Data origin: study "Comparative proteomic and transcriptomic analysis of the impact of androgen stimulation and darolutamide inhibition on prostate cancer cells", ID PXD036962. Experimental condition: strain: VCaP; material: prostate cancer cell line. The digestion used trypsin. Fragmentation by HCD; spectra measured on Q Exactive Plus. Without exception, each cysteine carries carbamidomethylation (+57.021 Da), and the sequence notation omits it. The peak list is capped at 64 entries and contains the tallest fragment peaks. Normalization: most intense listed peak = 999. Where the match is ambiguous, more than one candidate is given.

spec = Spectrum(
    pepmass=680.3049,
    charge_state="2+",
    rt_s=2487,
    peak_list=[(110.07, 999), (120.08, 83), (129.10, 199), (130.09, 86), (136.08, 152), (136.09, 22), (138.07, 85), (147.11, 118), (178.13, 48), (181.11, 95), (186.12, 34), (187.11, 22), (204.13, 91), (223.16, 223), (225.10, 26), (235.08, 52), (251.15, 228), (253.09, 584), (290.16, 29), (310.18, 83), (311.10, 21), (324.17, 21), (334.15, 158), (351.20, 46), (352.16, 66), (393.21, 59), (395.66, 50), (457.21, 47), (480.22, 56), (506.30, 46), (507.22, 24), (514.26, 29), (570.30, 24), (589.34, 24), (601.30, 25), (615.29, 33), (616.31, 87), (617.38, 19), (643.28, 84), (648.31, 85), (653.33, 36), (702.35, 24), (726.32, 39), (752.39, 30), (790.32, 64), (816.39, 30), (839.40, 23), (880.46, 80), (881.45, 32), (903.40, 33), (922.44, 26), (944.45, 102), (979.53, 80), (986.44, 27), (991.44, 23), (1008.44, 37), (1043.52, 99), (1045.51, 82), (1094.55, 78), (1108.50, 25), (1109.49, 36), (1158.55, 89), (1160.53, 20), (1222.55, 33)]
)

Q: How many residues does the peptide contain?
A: 11 residues in total.

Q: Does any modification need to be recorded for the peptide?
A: Yes. To report: oxidation on M7 and oxidation on M9.

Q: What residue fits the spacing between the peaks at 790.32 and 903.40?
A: A residue mass of 113.08, that of leucine or isoleucine (L/I), matches the observed gap of 113.08.

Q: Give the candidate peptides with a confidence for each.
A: HDVGAYM(+15.99)LM(+15.99)YK 99%

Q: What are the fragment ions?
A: 110.07 -> immonium H; 129.10 -> y_1-H2O; 130.09 -> y_1-NH3; 136.08 -> immonium Y; 147.11 -> y_1; 225.10 -> a_2; 235.08 -> b_2-H2O; 253.09 -> b_2; 310.18 -> y_2; 311.10 -> int YM(+15.99); 324.17 -> a_3; 334.15 -> b_3-H2O; 352.16 -> b_3; 393.21 -> y_3-CH4SO; 395.66 -> b_7++; 457.21 -> y_3; 480.22 -> b_5; 506.30 -> y_4-CH4SO; 570.30 -> y_4; 615.29 -> a_6; 643.28 -> b_6; 653.33 -> y_5-CH4SO; 726.32 -> b_7-CH4SO; 790.32 -> b_7; 816.39 -> y_6-CH4SO; 839.40 -> b_8-CH4SO; 903.40 -> b_8; 944.45 -> y_8-CH4SO; 986.44 -> b_9-CH4SO; 1043.52 -> y_9-CH4SO; 1158.55 -> y_10-CH4SO; 1222.55 -> y_10
Apparently also in the isolation window: HLTSM(+15.99)ATSYFGK (2+, m/z 679.82): 204.13 -> y_2; 251.15 -> b_2; 351.20 -> y_3; 514.26 -> y_4; 601.30 -> y_5; 702.35 -> y_6; 1008.44 -> b_9; 1108.50 -> y_10